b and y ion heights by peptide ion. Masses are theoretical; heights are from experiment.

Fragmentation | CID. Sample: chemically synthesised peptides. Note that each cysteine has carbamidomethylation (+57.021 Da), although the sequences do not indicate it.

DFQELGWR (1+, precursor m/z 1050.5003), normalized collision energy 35
361.198 1 y2
391.161 1 b3
418.220 1 y3
520.204 3 b4
531.304 11 y4
633.288 1 b5
660.346 1 y5
690.309 2 b6
788.405 2 y6
876.389 2 b7
935.473 100 y7

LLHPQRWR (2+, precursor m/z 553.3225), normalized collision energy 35
175.119 13 y1
227.175 2 b2
231.147 1 b4++
295.176 1 b5++
323.183 2 y4++
361.198 16 y2
364.234 84 b3
371.709 25 y5++
373.227 1 b6++
440.238 98 y6++
461.287 2 b4
466.267 2 b7++
496.780 20 y7++
517.299 8 y3
589.346 4 b5
645.358 5 y4
742.411 100 y5
745.447 15 b6
879.470 6 y6
931.526 24 b7
992.554 1 y7

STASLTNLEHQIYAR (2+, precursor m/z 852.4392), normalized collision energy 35
246.156 3 y2
260.124 1 b3
347.156 4 b4
409.219 34 y3
458.735 1 y7++
460.240 4 b5
515.277 4 y8++
522.303 38 y4
561.288 6 b6
572.299 7 y9++
622.823 28 y10++
648.333 4 b12++
650.362 47 y5
675.331 4 b7
679.365 24 y11++
722.881 34 y12++
758.399 50 y13++
787.421 100 y6
788.415 61 b8
916.464 91 y7
917.457 36 b9
1029.548 39 y8
1054.516 27 b10
1143.591 71 y9
1182.575 29 b11
1244.638 88 y10
1295.659 34 b12
1357.722 13 y11
1444.754 6 y12
1458.722 12 b13
1515.791 5 y13
1529.759 19 b14

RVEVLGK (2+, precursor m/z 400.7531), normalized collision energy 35
147.113 12 y1
204.134 36 y2
208.647 1 y4++
256.177 2 b2
273.168 1 y5++
299.190 2 b5++
317.218 14 y3
327.700 1 b6++
385.219 23 b3
416.287 14 y4
484.288 36 b4
545.329 3 y5
597.372 100 b5
644.398 4 y6
654.393 75 b6

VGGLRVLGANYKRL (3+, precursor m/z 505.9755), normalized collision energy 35
157.097 1 b2
208.653 1 y3++
214.119 1 b3
242.156 1 b5++
288.203 2 y2
290.184 3 y4++
291.690 1 b6++
327.203 1 b4
347.206 6 y5++
348.232 1 b7++
376.742 1 b8++
382.724 4 y6++
411.235 5 y7++
412.261 2 b9++
416.298 10 y3
467.777 2 y8++
483.304 3 b5
517.311 1 y9++
550.814 3 b11++
579.361 9 y4
582.372 3 b6
595.362 3 y10++
614.862 4 b12++
651.904 2 y11++
680.415 30 y12++
692.912 2 b13++
693.404 12 y5
695.456 6 b7
708.925 100 y13++
752.478 4 b8
764.441 1 y6
821.463 5 y7
823.515 6 b9
934.547 1 y8
937.558 3 b10
1033.615 1 y9
1100.621 1 b11
1228.716 1 b12

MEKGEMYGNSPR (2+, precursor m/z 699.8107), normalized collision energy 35
261.090 3 b2
272.172 3 y2
347.169 1 y6++
359.204 5 y3
389.185 3 b3
435.180 1 b7++
446.207 7 b4
473.247 3 y4
477.211 1 y8++
530.268 21 y5
564.228 1 b10++
569.769 100 y10++
575.249 11 b5
634.290 10 y11++
693.331 24 y6
706.290 2 b6
824.372 31 y7
869.353 10 b7
926.375 2 b8
953.415 13 y8
1010.436 67 y9
1040.418 4 b9
1127.450 3 b10
1138.531 8 y10
1224.502 1 b11
1267.574 1 y11

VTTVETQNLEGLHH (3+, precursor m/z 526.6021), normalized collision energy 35
156.077 1 y1
201.123 9 b2
232.124 1 y4++
293.136 1 y2
296.646 1 y5++
302.171 1 b3
353.188 1 y6++
401.239 2 b4
406.220 1 y3
410.209 2 y7++
463.241 5 y4
474.238 1 y8++
530.282 1 b5
589.283 15 y10++
592.284 6 y5
631.330 1 b6
638.818 10 y11++
689.341 100 y12++
705.368 1 y6
711.865 1 b13++
739.865 23 y13++
759.388 1 b7
819.411 2 y7
873.431 1 b8
947.469 1 y8
986.515 1 b9
1048.517 1 y9
1115.558 1 b10
1172.579 1 b11
1177.560 1 y10
1285.663 1 b12

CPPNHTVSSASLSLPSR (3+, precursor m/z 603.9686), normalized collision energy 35
175.119 1 y1
258.091 1 b2
262.151 1 y2
280.164 2 y5++
354.150 2 b6++
355.143 2 b3
359.204 66 y3
380.222 4 y7++
403.684 19 b7++
447.200 6 b8++
459.256 2 y9++
469.186 8 b4
472.288 48 y4
490.716 10 b9++
502.772 3 y10++
526.235 22 b10++
552.306 6 y11++
559.320 100 y5
569.751 22 b11++
626.293 30 b12++
669.809 35 b13++
671.360 3 y13++
672.404 27 y6
707.293 2 b6
726.351 19 b14++
759.436 29 y7
774.877 3 b15++
776.908 6 y15++
806.361 35 b7
818.393 2 b16++
825.434 1 y16++
830.473 5 y8
893.393 3 b8
917.505 2 y9
980.425 3 b9
1004.537 11 y10
1051.463 3 b10
1103.605 2 y11
1138.495 2 b11
1204.653 1 y12
1451.695 1 b14